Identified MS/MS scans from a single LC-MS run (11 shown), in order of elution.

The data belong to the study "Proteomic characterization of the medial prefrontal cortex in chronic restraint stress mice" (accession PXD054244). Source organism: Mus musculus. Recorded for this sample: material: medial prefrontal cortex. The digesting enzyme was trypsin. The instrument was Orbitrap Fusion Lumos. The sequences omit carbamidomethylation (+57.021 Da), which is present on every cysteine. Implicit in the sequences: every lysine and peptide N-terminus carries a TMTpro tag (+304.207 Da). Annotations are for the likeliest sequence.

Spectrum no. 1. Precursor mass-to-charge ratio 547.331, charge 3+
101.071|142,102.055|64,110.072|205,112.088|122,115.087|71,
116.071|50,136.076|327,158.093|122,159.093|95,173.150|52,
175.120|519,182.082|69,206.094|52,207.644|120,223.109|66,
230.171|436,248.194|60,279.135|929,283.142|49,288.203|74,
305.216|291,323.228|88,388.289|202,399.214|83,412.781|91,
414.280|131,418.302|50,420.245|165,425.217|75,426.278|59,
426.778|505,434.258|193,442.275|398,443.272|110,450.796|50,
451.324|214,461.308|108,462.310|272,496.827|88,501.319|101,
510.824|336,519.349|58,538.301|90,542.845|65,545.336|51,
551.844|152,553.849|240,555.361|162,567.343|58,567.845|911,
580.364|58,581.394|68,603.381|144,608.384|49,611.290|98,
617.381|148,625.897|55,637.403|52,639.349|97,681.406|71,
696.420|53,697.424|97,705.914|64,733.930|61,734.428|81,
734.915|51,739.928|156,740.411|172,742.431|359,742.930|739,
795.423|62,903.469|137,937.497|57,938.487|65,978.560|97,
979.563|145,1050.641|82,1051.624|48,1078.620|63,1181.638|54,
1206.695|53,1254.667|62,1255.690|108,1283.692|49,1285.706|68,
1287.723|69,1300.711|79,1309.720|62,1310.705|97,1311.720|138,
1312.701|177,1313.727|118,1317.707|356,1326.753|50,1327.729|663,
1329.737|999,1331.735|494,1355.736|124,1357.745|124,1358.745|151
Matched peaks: 175.120 = y1; 425.217 = y3; 538.301 = y4; 639.349 = y5; 903.469 = y7; 450.796 = b2^2+; 501.319 = b3^2+; 551.844 = b4^2+; 608.384 = b5^2+; 158.093 = y1-17; 112.088 = immonium R-17; 136.076 = immonium Y; 305.216 = tag ion
Best hit: KYTTLSYR [fairly confident]
PTMs: only the fixed ones; Calculated mass: 1638.9590 Da; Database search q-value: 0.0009; Observed mass: 1638.971 Da

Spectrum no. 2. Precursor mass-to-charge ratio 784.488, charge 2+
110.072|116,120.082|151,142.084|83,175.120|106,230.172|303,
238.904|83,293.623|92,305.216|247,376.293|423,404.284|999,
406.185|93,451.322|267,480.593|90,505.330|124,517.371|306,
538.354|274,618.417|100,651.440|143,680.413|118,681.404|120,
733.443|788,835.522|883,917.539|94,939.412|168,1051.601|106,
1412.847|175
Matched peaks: 451.322 = y1; 538.354 = y2; 651.440 = y3; 835.522 = y5; 1051.601 = y7; 404.284 = b1; 517.371 = b2; 618.417 = b3; 733.443 = b4; 917.539 = b6; 376.293 = a1; 305.216 = tag ion
Best hit: VITDPSLSK [confident]
PTMs: only the fixed ones; Calculated mass: 1566.9478 Da; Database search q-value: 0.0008; Protein match: Dual E2 ubiquitin-conjugating enzyme/E3 ubiquitin-protein ligase BIRC6 (Birc6, O88738); Observed mass: 1566.961 Da

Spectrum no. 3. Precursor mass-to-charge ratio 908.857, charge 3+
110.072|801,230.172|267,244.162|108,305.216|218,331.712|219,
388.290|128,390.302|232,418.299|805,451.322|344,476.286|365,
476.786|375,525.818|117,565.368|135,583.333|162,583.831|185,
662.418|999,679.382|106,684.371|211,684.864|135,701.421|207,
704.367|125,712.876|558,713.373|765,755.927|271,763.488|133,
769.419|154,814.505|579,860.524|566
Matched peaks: 451.322 = y1; 565.368 = y2; 662.418 = y3; 331.712 = y3^2+; 860.524 = y5; 418.299 = b1; 701.421 = b4; 814.505 = b5; 476.286 = b6^2+; 525.818 = b7^2+; 583.333 = b8^2+; 684.371 = b10^2+; 712.876 = b11^2+; 769.419 = b12^2+; 390.302 = a1; 110.072 = immonium H; 305.216 = tag ion; 476.786 = b6^2+ 13C; 583.831 = b8^2+ 13C; 713.373 = b11^2+ 13C
Best hit: IPEGIHVDSDGLITIPTPNK [confident]
PTMs: only the fixed ones; Calculated mass: 2723.5355 Da; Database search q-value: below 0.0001; Protein match: Elongation factor-like GTPase 1 (Efl1, Q8C0D5); Observed mass: 2723.549 Da

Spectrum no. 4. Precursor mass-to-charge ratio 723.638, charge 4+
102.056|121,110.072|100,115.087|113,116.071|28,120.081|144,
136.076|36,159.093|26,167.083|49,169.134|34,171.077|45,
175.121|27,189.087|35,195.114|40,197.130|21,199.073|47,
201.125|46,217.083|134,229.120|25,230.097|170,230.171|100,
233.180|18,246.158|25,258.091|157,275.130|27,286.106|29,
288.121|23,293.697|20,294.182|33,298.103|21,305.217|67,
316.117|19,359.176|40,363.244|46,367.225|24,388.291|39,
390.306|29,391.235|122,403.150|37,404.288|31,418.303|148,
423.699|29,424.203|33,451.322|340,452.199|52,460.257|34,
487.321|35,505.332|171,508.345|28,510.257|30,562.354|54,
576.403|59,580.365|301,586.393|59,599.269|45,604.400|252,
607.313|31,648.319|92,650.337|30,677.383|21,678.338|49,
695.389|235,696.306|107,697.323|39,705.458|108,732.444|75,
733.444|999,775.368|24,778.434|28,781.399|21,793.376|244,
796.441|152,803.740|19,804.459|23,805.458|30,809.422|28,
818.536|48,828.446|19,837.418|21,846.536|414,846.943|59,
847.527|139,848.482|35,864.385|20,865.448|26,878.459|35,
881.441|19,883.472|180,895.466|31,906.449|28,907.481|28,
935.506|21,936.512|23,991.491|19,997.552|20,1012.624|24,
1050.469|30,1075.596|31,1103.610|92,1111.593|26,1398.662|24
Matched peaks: 451.322 = y1; 580.365 = y2; 695.389 = y3; 796.441 = y4; 883.472 = y5; 1111.593 = y7; 418.303 = b1; 505.332 = b2; 604.400 = b3; 733.444 = b4; 846.536 = b5; 1103.610 = b7; 562.354 = y2-18; 677.383 = y3-18; 778.434 = y4-18; 487.321 = b2-18; 586.393 = b3-18; 390.306 = a1; 576.403 = a3; 818.536 = a5; 169.134 = internal-PV-28; 171.077 = internal-ST-18; 189.087 = internal-ST; 195.114 = internal-PP; 197.130 = internal-PV; 199.073 = internal-SE-18; 201.125 = internal-LS; 217.083 = internal-SE; 229.120 = internal-VE; 230.097 = internal-PC-28; 258.091 = internal-PC; 288.121 = internal-SEA; 294.182 = internal-PPV; 298.103 = internal-EAD-18; 316.117 = internal-EAD; 391.235 = internal-PPPV; 403.150 = internal-SEAD; 452.199 = internal-PCPP; 510.257 = internal-PPVSE; 599.269 = internal-PVSEAD; 607.313 = internal-PPPVSE; 648.319 = internal-PCPPPV; 102.056 = immonium E; 305.217 = tag ion
Best hit: LSVEIPCPPPVSEADLSTDEK [confident]
PTMs: only the fixed ones; Calculated mass: 2890.5131 Da; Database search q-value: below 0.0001; Protein match: Microtubule-associated protein 2 (Map2, P20357); Observed mass: 2890.523 Da

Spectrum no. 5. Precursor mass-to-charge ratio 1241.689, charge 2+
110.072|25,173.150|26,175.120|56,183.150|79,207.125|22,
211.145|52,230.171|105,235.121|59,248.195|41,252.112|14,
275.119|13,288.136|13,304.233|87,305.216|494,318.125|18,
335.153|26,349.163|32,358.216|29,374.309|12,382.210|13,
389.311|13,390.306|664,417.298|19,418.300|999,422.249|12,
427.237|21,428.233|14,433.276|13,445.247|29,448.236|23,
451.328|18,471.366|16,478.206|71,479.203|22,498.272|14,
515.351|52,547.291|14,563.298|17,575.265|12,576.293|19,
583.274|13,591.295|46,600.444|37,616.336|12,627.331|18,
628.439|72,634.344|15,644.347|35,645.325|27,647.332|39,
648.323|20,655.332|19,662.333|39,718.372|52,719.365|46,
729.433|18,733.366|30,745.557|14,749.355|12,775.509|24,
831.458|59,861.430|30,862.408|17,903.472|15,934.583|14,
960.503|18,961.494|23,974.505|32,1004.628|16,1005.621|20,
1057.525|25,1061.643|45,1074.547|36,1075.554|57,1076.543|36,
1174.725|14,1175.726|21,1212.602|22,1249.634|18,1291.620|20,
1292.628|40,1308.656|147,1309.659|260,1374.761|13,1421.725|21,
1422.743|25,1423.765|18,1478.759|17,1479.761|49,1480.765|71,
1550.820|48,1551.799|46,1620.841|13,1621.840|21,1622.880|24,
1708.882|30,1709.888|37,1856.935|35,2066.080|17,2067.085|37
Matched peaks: 175.120 = y1; 335.153 = y2; 448.236 = y3; 576.293 = y4; 647.332 = y5; 718.372 = y6; 831.458 = y7; 960.503 = y8; 1074.547 = y9; 1308.656 = y11; 1421.725 = y12; 1478.759 = y13; 1620.841 = y15; 418.300 = b1; 515.351 = b2; 628.439 = b3; 775.509 = b4; 1004.628 = b7; 1061.643 = b8; 1174.725 = b9; 318.125 = y2-17; 1057.525 = y9-17; 1291.620 = y11-17; 390.306 = a1; 600.444 = a3; 183.150 = internal-PI-28; 207.125 = internal-PH-28; 211.145 = internal-PI; 235.121 = internal-PH; 252.112 = internal-HN; 349.163 = internal-PHN; 358.216 = internal-PIF; 445.247 = internal-PIFS; 478.206 = internal-PHNE; 591.295 = internal-PHNEI; 662.333 = internal-PHNEIA; 110.072 = immonium H; 305.216 = tag ion; 1621.840 = y15 13C
Best hit: IPIFSAAGLPHNEIAAQICR [confident]
PTMs: only the fixed ones; Calculated mass: 2481.3487 Da; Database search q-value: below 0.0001; Observed mass: 2481.363 Da

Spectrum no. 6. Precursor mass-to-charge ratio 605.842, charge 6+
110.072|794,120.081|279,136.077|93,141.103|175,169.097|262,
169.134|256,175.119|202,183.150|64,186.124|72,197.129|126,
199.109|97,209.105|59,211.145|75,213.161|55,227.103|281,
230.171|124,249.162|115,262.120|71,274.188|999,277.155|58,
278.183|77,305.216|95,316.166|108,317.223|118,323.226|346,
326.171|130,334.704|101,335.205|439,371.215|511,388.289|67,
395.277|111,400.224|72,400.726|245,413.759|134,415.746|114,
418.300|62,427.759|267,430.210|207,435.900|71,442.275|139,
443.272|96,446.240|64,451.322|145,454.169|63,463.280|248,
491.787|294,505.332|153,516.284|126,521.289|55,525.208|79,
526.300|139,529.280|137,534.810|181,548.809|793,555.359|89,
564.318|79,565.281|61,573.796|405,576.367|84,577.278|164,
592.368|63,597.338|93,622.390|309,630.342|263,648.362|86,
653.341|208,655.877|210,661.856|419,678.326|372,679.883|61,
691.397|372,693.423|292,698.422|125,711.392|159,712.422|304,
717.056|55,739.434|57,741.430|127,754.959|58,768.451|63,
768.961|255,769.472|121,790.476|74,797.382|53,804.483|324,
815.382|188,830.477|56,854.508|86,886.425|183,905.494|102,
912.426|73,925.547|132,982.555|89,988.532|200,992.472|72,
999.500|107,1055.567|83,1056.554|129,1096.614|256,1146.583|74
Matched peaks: 451.322 = y1; 622.390 = y3; 693.423 = y4; 830.477 = y5; 415.746 = y5^2+; 516.284 = y8^2+; 442.275 = b1; 555.359 = b2; 278.183 = b2^2+; 741.430 = b4; 371.215 = b4^2+; 854.508 = b5; 427.759 = b5^2+; 925.547 = b6; 463.280 = b6^2+; 491.787 = b7^2+; 1096.614 = b8; 548.809 = b8^2+; 597.338 = b9^2+; 661.856 = b10^2+; 711.392 = b11^2+; 653.341 = b10-17^2+; 316.166 = internal-PAF; 326.171 = internal-PEV; 430.210 = internal-PAFN; 529.280 = internal-PAFNV; 110.072 = immonium H; 120.081 = immonium F; 305.216 = tag ion
Best hit: HIADLAGNPEVILPVPAFNVINGGSHAGNK [confident]
PTMs: only the fixed ones; Calculated mass: 3628.9975 Da; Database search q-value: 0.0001; Observed mass: 3629.008 Da

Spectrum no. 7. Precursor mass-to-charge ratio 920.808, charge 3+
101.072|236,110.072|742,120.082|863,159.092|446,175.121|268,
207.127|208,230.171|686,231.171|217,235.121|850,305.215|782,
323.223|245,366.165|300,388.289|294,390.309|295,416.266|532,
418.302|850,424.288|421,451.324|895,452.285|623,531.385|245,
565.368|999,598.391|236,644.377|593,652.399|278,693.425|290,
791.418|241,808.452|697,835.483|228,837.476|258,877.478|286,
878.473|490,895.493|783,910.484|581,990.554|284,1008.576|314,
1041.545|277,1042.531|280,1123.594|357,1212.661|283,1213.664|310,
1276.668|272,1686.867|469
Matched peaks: 451.324 = y1; 910.484 = y5; 452.285 = b1; 565.368 = b2; 693.425 = b3; 808.452 = b4; 895.493 = b5; 1008.576 = b6; 1212.661 = b8; 791.418 = b4-17; 877.478 = b5-18; 878.473 = b5-17; 990.554 = b6-18; 424.288 = a1; 235.121 = internal-PH; 101.072 = immonium Q; 110.072 = immonium H; 120.082 = immonium F; 305.215 = tag ion; 1213.664 = b8 13C
Best hit: FIQDSIFGLCPHMTEDNK [confident]
PTMs: only the fixed ones; Calculated mass: 2759.3908 Da; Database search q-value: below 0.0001; Protein match: Protein disulfide-isomerase A3 (Pdia3, P27773); Observed mass: 2759.402 Da

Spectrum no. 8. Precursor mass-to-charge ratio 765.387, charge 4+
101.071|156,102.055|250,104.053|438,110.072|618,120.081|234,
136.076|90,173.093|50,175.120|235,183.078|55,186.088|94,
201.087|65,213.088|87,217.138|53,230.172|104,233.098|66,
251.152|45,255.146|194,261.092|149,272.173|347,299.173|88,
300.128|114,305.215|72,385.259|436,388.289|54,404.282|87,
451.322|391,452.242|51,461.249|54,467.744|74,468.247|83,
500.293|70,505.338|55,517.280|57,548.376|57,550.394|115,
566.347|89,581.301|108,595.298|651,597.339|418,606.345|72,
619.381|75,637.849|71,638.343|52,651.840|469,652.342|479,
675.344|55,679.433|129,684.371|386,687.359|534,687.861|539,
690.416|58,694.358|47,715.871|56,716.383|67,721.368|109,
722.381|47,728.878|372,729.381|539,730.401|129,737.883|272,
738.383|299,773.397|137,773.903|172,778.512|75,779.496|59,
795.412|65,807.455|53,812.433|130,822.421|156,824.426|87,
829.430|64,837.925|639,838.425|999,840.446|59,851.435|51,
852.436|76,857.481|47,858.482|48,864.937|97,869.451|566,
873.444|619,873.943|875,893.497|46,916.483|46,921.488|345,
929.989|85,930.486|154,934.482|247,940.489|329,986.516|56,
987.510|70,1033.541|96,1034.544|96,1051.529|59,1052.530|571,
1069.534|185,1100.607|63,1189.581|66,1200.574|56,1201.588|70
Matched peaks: 175.120 = y1; 272.173 = y2; 385.259 = y3; 597.339 = y5; 299.173 = y5^2+; 684.371 = y6; 812.433 = y7; 869.451 = y8; 940.489 = y9; 1069.534 = y10; 1200.574 = y11; 404.282 = b1; 606.345 = b3; 721.368 = b4; 822.421 = b5; 921.488 = b6; 1052.530 = b7; 1189.581 = b8; 595.298 = b8^2+; 651.840 = b9^2+; 687.359 = b10^2+; 737.883 = b11^2+; 773.397 = b12^2+; 837.925 = b13^2+; 873.444 = b14^2+; 929.989 = b15^2+; 255.146 = y2-17; 851.435 = y8-18; 1051.529 = y10-18; 728.878 = b11-18^2+; 893.497 = a6; 173.093 = internal-AT; 183.078 = internal-AE-18; 186.088 = internal-GQ; 201.087 = internal-AE; 213.088 = internal-PD; 233.098 = internal-ME-28; 251.152 = internal-HL; 261.092 = internal-ME; 101.071 = immonium Q; 102.055 = immonium E; 104.053 = immonium M; 110.072 = immonium H; 305.215 = tag ion; 652.342 = b9^2+ 13C; 687.861 = b10^2+ 13C; 729.381 = b11-18^2+ 13C; 738.383 = b11^2+ 13C; 773.903 = b12^2+ 13C; 838.425 = b13^2+ 13C; 873.943 = b14^2+ 13C; 930.486 = b15^2+ 13C
Best hit: VSDDTVMHLATAEALMEAGQSPDLPR [confident]
PTMs: only the fixed ones; Calculated mass: 3057.5072 Da; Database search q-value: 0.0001; Protein match: ADP-ribosylhydrolase ARH1 (Adprh, P54923); Observed mass: 3057.519 Da

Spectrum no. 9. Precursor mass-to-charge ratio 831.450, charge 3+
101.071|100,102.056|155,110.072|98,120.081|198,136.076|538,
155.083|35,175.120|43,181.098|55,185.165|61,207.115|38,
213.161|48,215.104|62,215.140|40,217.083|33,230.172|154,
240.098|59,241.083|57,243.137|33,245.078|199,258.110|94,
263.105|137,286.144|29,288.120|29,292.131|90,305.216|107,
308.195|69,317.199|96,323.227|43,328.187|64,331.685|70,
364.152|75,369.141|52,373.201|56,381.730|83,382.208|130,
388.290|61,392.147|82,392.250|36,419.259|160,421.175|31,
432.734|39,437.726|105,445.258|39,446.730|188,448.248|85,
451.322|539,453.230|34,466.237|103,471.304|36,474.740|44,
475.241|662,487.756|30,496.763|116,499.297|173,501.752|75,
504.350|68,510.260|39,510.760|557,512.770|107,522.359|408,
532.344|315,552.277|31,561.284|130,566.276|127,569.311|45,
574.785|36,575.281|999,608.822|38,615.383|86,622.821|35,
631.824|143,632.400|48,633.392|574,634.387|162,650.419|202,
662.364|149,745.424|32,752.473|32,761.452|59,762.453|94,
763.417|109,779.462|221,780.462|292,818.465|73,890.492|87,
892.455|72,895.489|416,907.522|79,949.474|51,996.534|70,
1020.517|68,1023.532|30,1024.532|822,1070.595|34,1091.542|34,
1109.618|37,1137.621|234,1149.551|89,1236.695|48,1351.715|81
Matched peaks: 451.322 = y1; 522.359 = y2; 650.419 = y3; 779.462 = y4; 907.522 = y5; 1070.595 = y6; 419.259 = b1; 532.344 = b2; 633.392 = b3; 780.462 = b4; 895.489 = b5; 1024.532 = b6; 1137.621 = b7; 1236.695 = b8; 1351.715 = b9; 317.199 = y3-17^2+; 761.452 = y4-18; 890.492 = y5-17; 445.258 = y5-18^2+; 615.383 = b3-18; 762.453 = b4-18; 504.350 = a2; 996.534 = a6; 1109.618 = a7; 185.165 = internal-LV-28; 213.161 = internal-LV; 215.104 = internal-VD; 215.140 = internal-IT; 217.083 = internal-DE-28; 240.098 = internal-QE-18; 243.137 = internal-EL; 245.078 = internal-DE; 258.110 = internal-QE; 263.105 = internal-FD; 292.131 = internal-YQ; 328.187 = internal-LVD; 364.152 = internal-TFD; 392.147 = internal-FDE; 421.175 = internal-YQE; 101.071 = immonium Q; 102.056 = immonium E; 120.081 = immonium F; 136.076 = immonium Y; 305.216 = tag ion
Best hit: NITFDELVDAYQEQAK [confident]
PTMs: only the fixed ones; Calculated mass: 2491.3092 Da; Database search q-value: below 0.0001; Protein match: Methionine synthase (Mtr, A6H5Y3); Observed mass: 2491.328 Da

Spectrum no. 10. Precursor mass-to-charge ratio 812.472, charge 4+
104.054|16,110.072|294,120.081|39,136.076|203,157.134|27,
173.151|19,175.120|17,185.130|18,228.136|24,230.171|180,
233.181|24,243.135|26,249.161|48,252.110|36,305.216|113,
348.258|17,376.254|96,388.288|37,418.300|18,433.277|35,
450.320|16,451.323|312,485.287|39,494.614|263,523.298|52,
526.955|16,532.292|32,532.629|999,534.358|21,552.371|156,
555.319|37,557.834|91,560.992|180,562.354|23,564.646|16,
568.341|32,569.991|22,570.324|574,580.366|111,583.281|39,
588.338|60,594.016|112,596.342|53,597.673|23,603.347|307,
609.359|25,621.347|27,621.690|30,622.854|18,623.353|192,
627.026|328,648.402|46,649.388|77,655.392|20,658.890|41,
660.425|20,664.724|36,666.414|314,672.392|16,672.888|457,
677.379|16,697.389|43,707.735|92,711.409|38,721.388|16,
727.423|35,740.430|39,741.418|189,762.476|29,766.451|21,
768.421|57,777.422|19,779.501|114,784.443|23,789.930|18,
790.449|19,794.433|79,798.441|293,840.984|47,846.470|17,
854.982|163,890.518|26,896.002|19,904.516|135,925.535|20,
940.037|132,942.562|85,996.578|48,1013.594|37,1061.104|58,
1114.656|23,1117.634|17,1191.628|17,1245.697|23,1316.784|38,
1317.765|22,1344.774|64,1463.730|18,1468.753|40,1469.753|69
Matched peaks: 451.323 = y1; 552.371 = y2; 666.414 = y3; 779.501 = y4; 942.562 = y5; 1013.594 = y6; 1114.656 = b7; 557.834 = b7^2+; 1245.697 = b8; 623.353 = b8^2+; 1344.774 = b9; 672.888 = b9^2+; 741.418 = b10^2+; 494.614 = b10^3+; 798.441 = b11^2+; 532.629 = b11^3+; 854.982 = b12^2+; 570.324 = b12^3+; 904.516 = b13^2+; 603.347 = b13^3+; 940.037 = b14^2+; 627.026 = b14^3+; 996.578 = b15^2+; 664.724 = b15^3+; 1061.104 = b16^2+; 707.735 = b16^3+; 1117.634 = b17^2+; 534.358 = y2-18; 648.402 = y3-18; 649.388 = y3-17; 762.476 = y4-17; 925.535 = y5-17; 789.930 = b11-17^2+; 846.470 = b12-17^2+; 896.002 = b13-17^2+; 157.134 = internal-AI-28; 185.130 = internal-AI; 228.136 = internal-NL; 243.135 = internal-IE; 252.110 = internal-HN; 104.054 = immonium M; 110.072 = immonium H; 136.076 = immonium Y; 305.216 = tag ion
Best hit: RLPVTNEMVHNLVAIELAYINTK [confident]
PTMs: only the fixed ones; Calculated mass: 3245.8455 Da; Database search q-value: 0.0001; Protein match: Dynamin-1-like protein (Dnm1l, Q8K1M6); Observed mass: 3245.859 Da

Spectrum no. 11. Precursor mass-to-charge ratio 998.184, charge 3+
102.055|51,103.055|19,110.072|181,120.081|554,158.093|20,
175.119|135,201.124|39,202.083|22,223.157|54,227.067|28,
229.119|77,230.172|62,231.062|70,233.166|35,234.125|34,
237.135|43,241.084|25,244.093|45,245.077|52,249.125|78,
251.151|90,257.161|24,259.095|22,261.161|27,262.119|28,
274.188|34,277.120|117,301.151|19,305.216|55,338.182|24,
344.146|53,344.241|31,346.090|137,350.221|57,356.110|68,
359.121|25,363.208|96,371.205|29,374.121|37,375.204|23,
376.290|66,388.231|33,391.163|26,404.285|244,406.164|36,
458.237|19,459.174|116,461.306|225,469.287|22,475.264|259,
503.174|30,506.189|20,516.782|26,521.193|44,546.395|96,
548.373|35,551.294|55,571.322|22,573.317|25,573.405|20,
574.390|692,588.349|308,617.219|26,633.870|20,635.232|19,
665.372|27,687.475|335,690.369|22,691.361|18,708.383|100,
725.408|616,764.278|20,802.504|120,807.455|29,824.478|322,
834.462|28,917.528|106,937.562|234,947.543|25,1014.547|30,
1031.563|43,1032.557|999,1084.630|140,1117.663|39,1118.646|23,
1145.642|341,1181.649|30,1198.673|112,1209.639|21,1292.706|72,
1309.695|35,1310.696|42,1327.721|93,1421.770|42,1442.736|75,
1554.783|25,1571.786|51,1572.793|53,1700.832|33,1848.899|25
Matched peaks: 175.119 = y1; 274.188 = y2; 388.231 = y3; 475.264 = y4; 588.349 = y5; 725.408 = y6; 363.208 = y6^2+; 824.478 = y7; 937.562 = y8; 469.287 = y8^2+; 1084.630 = y9; 1198.673 = y10; 1327.721 = y11; 1442.736 = y12; 1571.786 = y13; 1700.832 = y14; 404.285 = b1; 461.306 = b2; 574.390 = b3; 687.475 = b4; 802.504 = b5; 917.528 = b6; 1032.557 = b7; 1145.642 = b8; 1292.706 = b9; 158.093 = y1-17; 257.161 = y2-17; 371.205 = y3-17; 458.237 = y4-17; 571.322 = y5-17; 708.383 = y6-17; 807.455 = y7-17; 1181.649 = y10-17; 1309.695 = y11-18; 1310.696 = y11-17; 1014.547 = b7-18; 376.290 = a1; 546.395 = a3; 201.124 = internal-LS; 202.083 = internal-SN; 223.157 = internal-HL-28; 227.067 = internal-ED-18; 229.119 = internal-ID; 231.062 = internal-DD; 233.166 = internal-IF-28; 234.125 = internal-NF-28; 237.135 = internal-VH; 241.084 = internal-EE-18; 244.093 = internal-EN; 245.077 = internal-ED; 249.125 = internal-FE-28; 251.151 = internal-HL; 259.095 = internal-EE; 261.161 = internal-IF; 262.119 = internal-NF; 277.120 = internal-FE; 301.151 = internal-SNV; 338.182 = internal-HLS; 344.146 = internal-IDD; 346.090 = internal-DDD; 350.221 = internal-LVH; 356.110 = internal-EED-18; 359.121 = internal-DEN; 374.121 = internal-EED; 375.204 = internal-NFL; 391.163 = internal-ENF; 406.164 = internal-FEE; 459.174 = internal-IDDD; 506.189 = internal-DENF; 521.193 = internal-FEED; 102.055 = immonium E; 110.072 = immonium H; 120.081 = immonium F; 305.216 = tag ion; 1572.793 = y13 13C
Best hit: VGIIDDDIFEEDENFLVHLSNVR [confident]
PTMs: only the fixed ones; Calculated mass: 2991.5150 Da; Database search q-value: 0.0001; Observed mass: 2991.530 Da